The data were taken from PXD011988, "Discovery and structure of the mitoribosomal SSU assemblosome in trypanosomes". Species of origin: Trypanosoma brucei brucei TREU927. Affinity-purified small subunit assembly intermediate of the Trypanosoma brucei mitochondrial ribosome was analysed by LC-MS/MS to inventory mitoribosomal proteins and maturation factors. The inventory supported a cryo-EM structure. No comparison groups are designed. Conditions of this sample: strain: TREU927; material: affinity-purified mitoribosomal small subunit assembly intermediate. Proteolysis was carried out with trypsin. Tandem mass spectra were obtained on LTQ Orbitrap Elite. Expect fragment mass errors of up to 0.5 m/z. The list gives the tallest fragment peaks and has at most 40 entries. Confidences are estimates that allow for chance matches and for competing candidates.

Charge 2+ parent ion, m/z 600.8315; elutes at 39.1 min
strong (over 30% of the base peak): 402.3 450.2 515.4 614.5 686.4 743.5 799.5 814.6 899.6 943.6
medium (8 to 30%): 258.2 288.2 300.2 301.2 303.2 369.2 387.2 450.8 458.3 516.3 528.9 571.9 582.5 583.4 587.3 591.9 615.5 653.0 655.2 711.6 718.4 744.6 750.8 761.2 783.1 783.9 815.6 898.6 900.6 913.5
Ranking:
* SGIEAEVINLR: high, 99%
Elemental formula: C51H89N15O18
Intensity explained: 67%
Protein: Pyruvate dehydrogenase E1 component subunit beta (Tb03.30P12.440, Q57ZD2)
Taxon: Trypanosoma brucei
Measured neutral mass: 1199.648 Da
Fragment annotation:
- 258.2: b3
- 288.2: y2
- 369.2: b4-H2O
- 387.2: b4
- 402.3: y3
- 458.3: b5
- 515.4: y4
- 516.3: y4 M+1
- 528.9: y9 2+
- 587.3: b6
- 591.9: prec-H2O 2+
- 614.5: y5
- 615.5: y5 M+1
- 686.4: b7
- 743.5: y6
- 744.6: y6 M+1
- 799.5: b8
- 814.6: y7
- 815.6: y7 M+1
- 913.5: b9
- 943.6: y8